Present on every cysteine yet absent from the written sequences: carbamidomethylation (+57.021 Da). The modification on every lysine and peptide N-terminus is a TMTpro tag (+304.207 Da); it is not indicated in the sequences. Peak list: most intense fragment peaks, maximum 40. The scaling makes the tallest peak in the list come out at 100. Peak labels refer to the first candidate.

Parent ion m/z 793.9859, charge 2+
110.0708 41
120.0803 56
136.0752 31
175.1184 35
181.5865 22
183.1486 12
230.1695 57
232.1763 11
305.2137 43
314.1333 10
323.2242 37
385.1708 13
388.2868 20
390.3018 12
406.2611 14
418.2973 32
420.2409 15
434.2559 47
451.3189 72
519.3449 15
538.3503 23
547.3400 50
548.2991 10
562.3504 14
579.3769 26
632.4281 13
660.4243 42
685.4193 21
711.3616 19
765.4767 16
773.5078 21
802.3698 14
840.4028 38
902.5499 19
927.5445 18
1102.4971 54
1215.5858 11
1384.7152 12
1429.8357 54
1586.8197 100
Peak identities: y1 +K = 451.3189, y2 +S = 538.3503, y3 +F = 685.4193, y5 +LE = 927.5445, b1 +E = 434.2559, b2 +L = 547.3400, b3 +I = 660.4243, b4 +L = 773.5078, b5 +E = 902.5499, a1 = 406.2611, a2 = 519.3449, a3 = 632.4281, imm F = 120.0803, whole tag = 305.2137
Peptide call: ELILEFSK (99%)
Mods: only the fixed ones
Molecular formula: C62[13C]14H125N11[15N]4O20
Cleavages seen: 7 of 7
Protein's organism: Mus musculus
Measured neutral mass: 1585.957 Da
Residues the ladder does not order: none

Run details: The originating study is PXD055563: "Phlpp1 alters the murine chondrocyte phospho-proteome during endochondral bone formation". This sample is of Mus musculus origin. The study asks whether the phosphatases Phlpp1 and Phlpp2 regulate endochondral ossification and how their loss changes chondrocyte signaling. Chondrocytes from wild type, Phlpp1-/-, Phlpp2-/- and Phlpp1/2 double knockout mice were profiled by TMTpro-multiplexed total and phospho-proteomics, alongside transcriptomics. The sample: material: chondrocytes; extract: total protein (unenriched); fraction: 10. The digestion used trypsin. The data come from Orbitrap Fusion Lumos.